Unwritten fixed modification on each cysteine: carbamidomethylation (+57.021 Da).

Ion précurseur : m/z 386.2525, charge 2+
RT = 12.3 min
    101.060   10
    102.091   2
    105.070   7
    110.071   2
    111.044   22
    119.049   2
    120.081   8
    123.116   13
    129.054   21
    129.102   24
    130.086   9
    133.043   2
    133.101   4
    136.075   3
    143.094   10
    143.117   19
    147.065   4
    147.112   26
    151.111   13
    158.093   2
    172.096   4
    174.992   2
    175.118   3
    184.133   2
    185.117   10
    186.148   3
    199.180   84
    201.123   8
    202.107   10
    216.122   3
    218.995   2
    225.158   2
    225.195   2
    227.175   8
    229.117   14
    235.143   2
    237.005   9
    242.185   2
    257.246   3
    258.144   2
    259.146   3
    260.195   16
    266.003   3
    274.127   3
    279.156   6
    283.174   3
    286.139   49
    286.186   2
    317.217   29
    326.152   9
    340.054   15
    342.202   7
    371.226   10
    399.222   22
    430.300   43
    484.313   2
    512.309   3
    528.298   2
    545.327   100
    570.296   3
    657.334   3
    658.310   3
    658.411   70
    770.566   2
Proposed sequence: IIDLGIK (confidence 75%); else LIDLGLK (confidence 25%)
Observed mass: 770.490 Da
Identified fragments (first sequence):
y1 147.11
y2 260.20
y3 317.22
y4 430.30
y5 545.33
y6 658.41
b2 227.18
b3 342.20
b5 512.31
y1-H2O 129.10
y1-NH3 130.09
y2-H2O 242.19
y5-NH3 528.30
a2 199.18
a5 484.31
int(ID-CO) 201.12
int(ID) 229.12
int(DLG) 286.14
int(IDLG) 399.22

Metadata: The study's record names Dictyostelium discoideum and Salmonella enterica subsp. enterica serovar Typhimurium str. 14028S. The study asks how the Salmonella Typhimurium effectors SopB and SifA remodel the Salmonella-containing vacuole in the amoeba Dictyostelium discoideum. Fractions enriched in the vacuoles were isolated from amoebae infected with wild-type, sopB or sifA bacteria and analysed by gel-fractionated shotgun proteomics. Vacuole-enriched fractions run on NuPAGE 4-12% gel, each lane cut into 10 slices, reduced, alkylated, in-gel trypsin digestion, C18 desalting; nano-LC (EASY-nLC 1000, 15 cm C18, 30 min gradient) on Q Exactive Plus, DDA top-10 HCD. Sample details: fraction: gel slice 2. Protease: trypsin. Note that fragmentation was by HCD.